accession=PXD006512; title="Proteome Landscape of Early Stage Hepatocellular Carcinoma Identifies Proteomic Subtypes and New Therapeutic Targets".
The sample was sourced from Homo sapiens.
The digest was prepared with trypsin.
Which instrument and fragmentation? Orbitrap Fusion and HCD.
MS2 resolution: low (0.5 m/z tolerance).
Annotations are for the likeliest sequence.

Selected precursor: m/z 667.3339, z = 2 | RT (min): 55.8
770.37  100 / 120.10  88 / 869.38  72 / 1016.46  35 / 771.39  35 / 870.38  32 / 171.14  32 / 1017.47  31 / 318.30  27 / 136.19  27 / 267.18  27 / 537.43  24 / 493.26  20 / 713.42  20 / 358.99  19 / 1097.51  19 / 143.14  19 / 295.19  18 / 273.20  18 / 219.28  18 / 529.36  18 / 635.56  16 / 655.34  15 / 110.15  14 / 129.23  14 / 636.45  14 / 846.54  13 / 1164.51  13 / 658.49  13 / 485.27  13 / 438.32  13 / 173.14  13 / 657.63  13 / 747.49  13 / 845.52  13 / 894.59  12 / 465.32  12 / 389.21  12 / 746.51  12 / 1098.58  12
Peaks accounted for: 770.37 (y7); 120.10 (immonium F); 869.38 (y8); 1016.46 (y9); 771.39 (y7 M+1); 870.38 (y8 M+1); 171.14 (b2); 318.30 (b3); 136.19 (immonium Y); 493.26 (y4); 713.42 (y6); 143.14 (a2); 658.49 (parent-18^2); 465.32 (b4)
Proposed peptide: VAFFVGGYC(cam)VSK
Reliability: 0.99
Elemental formula: C63H92N14O16S; Mass error: -0.3 ppm; Share of listed intensity explained: 56%; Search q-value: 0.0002; Protein's organism: Homo sapiens; Neutral mass: 1332.653 Da